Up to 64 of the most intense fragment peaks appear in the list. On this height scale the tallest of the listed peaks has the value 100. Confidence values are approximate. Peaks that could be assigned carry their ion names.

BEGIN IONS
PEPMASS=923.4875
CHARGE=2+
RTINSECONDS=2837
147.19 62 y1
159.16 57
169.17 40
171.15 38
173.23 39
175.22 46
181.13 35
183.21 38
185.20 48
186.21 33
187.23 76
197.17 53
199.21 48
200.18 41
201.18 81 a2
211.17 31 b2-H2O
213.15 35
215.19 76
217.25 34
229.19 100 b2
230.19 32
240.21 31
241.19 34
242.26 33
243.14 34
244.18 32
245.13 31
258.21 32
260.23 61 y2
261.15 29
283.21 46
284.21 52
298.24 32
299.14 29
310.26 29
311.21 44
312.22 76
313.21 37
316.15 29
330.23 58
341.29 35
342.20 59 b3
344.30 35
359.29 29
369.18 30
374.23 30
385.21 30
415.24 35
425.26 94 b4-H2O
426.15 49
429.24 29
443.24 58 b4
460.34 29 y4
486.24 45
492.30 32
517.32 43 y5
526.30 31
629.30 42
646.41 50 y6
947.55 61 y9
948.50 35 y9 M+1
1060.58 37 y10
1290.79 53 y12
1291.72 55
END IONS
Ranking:
  IDLTITEIGEDEGSIIK: firm, 99%
Modified residues: none
Elemental formula: C80H136N18O31
Mass error: -0.8 ppm
Cleavages seen: 11 of 16
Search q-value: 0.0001
Source protein: Serine/threonine-protein phosphatase 4 regulatory subunit 2 (727222, A0A7M7GAY1)
Position in protein: 495-511
Taxon: Apis mellifera

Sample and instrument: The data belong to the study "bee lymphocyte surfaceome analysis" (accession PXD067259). Organism: Apis mellifera. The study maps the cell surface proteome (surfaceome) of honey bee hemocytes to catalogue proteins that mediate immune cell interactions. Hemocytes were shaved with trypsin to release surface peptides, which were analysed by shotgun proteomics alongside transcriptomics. The protease here was trypsin. Data were collected with HCD fragmentation on Orbitrap Exploris 240. MS2 resolution: low (0.5 m/z tolerance).